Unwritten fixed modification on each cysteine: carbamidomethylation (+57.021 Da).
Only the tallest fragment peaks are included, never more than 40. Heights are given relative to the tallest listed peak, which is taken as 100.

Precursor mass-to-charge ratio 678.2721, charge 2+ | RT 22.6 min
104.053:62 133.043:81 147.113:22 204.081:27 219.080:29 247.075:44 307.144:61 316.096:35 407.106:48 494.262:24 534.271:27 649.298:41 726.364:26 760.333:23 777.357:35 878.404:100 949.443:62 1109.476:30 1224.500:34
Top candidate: MDCATQDNLCK
Confidence: 0.99
Other candidates: -
Calculated monoisotopic mass: 1354.5316 Da
Precursor mass error: -1.4 ppm
Share of listed intensity explained: 86%
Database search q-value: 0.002
Precursor neutral mass: 1354.530 Da
Specificity: one end was not made by the enzyme
Stretches of unproven order: N8-L9
Annotation: {"imm. M": 104.053, "imm. C(cam)": 133.043, "y1": 147.113, "a2": 219.080, "b2": 247.075, "y2": 307.144, "b3": 407.106, "y4": 534.271, "y5": 649.298, "y6-NH3": 760.333, "y6": 777.357, "y7": 878.404, "y8": 949.443, "y9": 1109.476, "y10": 1224.500}

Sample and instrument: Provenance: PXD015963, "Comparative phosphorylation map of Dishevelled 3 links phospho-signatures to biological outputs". The sample material stems from Homo sapiens. The sample: strain: HEK293T; material: cells, anti-FLAG immunoprecipitate (DVL3 gel band); genotype: FLAG-DVL3 overexpression; treatment: control (empty vector pcDNA3); extract: unenriched digest. For digestion, trypsin was used. Peptides were fragmented with HCD and the spectra were recorded on LTQ Orbitrap Elite.